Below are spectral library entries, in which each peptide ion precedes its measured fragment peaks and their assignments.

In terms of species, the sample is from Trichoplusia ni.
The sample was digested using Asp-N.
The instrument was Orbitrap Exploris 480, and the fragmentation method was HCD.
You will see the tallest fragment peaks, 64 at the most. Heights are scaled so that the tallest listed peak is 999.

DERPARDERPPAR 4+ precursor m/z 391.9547
129.10 299
156.08 44
175.12 225 y1
181.06 46
217.08 109 a2
220.63 140 y4++
245.08 42 b2
246.16 61 y2
269.12 68
286.15 48 ER internal
298.69 104 y5++
300.69 38
330.94 226 y11++++
331.19 62 y11++++ isotope
337.51 76
339.52 41
343.21 176 y3
343.68 142
343.93 59
354.20 37 y6-H2O++
358.69 85
362.19 41
363.20 999 y6++
363.45 590
372.19 40
375.85 134 b9+++
376.70 39
376.95 41
377.19 150
377.44 65
383.21 104 ERP internal
383.70 132
384.71 81
387.70 62 prec-NH3++++
387.95 61 prec-NH3++++ isotope
388.88 313 y10+++
401.18 43 b3
401.49 66
401.74 58
420.70 218 b7++
421.23 34
429.56 54
435.24 134
440.22 81 PARD internal
440.26 210 y4
455.23 55
458.28 45
472.25 51
478.25 133
486.29 42
493.74 54
497.25 67
516.59 45
525.77 40 y9-NH3++
540.76 65
541.37 34
542.26 46
554.76 119 b9-NH3++
571.29 40
574.30 42 y10-NH3++
579.30 46
627.31 48
669.33 64
686.36 101
ID confidence: 99%

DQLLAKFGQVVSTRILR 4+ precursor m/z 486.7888
120.08 129 F immonium
127.43 81
129.07 96
129.10 597
133.06 472
148.25 65
175.12 143 y1
179.57 70
199.18 199 LL-CO internal
201.12 89
227.07 114 b2-NH3
227.18 81 LL internal
244.09 408 b2
258.21 69
307.58 67
411.56 89
422.77 89 y7++
468.62 267 y12+++
492.30 183 y13+++
529.99 182 y14+++
536.33 84 y9++
564.85 309 y10++
567.69 186 y15+++
623.87 67
638.38 999 y11++
702.43 361 y12++
737.94 405 y13++
1179.99 91
1489.24 75
ID confidence: 99%

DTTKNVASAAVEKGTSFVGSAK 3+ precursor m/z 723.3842
120.08 125 F immonium
129.10 999 y1-H2O
130.09 133 y1-NH3
136.08 150
141.10 124
144.07 77
147.08 78
152.50 81
153.12 66
155.29 72
159.08 97 AS internal
171.08 73
182.99 64
186.12 93 KG internal
189.09 182 a2
218.15 147 y2
230.15 114 TK internal
240.14 212
300.12 124 b3-H2O
362.20 224 y4
409.21 109 b8++
419.48 69
479.49 65
491.27 113 y10++
594.32 76
618.01 90
639.38 120
646.36 82
647.03 89
651.36 148 y20+++
659.34 125 b6
685.04 81 y21+++
710.47 87
715.38 73
716.37 91
717.37 99 prec-H2O+++
717.71 189 prec-NH3+++
729.38 109
730.38 119 b7
734.90 169
755.40 166 y16++
755.90 182 y16++ isotope
768.03 98
786.73 76
804.93 94 y17++
813.85 95
817.42 94
823.82 99
827.22 77
853.44 607 y9
861.96 164 y18++
862.46 255 y18++ isotope
870.99 103
887.77 83
889.44 90
926.00 95 y19++
939.98 88
941.46 103 b10-H2O
959.48 207 b10
981.53 322 y10
1096.80 75
1110.58 260 y11
1209.65 86 y12
2062.98 84
ID confidence: 90%